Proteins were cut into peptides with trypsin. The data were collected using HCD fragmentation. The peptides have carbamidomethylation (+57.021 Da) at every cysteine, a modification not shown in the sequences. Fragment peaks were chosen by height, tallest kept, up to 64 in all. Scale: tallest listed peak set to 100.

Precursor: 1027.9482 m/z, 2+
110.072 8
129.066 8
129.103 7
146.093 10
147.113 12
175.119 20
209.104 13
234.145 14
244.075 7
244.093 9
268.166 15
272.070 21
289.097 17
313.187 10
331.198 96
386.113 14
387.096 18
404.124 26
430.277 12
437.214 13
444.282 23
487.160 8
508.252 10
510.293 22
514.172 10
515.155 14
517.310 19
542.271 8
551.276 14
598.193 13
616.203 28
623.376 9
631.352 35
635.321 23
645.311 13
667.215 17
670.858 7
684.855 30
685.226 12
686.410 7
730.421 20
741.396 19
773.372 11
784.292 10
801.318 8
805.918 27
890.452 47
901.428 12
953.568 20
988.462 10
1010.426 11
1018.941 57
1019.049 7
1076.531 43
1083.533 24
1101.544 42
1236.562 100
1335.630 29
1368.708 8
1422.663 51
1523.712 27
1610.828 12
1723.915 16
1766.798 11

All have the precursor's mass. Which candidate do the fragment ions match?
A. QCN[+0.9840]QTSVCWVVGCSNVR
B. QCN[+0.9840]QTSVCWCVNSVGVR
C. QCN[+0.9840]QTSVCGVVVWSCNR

Option B, QCN[+0.9840]QTSVCWCVNSVGVR. Match counts for b and y ions: 10 for A, 14 for B and 9 for C.

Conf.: high
Peak labels: 175.119 -> y1 | 430.277 -> y4 | 517.310 -> y5 | 631.352 -> y6 | 730.421 -> y7 | 890.452 -> y8 | 1076.531 -> y9 | 1236.562 -> y10 | 1335.630 -> y11 | 1422.663 -> y12 | 1523.712 -> y13 | 1766.798 -> y15 | 289.097 -> b2 | 404.124 -> b3 | 437.214 -> y8-17^2+ | 272.070 -> b2-17 | 386.113 -> b3-18 | 387.096 -> b3-17 | 514.172 -> b4-18 | 515.155 -> b4-17 | 616.203 -> b5-17 | 801.318 -> b7-18 | 1018.941 -> parent-18^2+ | 244.093 -> internal-N[+0.9840]Q
Probably co-isolated: HALDAHQQSIPAVLEIPSK (2+), giving 147.113 -> y1 | 209.104 -> b2 | 234.145 -> y2 | 331.198 -> y3 | 444.282 -> y4 | 508.252 -> b5 | 645.311 -> b6 | 686.410 -> y6 | 773.372 -> b7 | 901.428 -> b8 | 953.568 -> y9 | 988.462 -> b9 | 1101.544 -> b10 | 1368.708 -> b13 | 1610.828 -> b15 | 1723.915 -> b16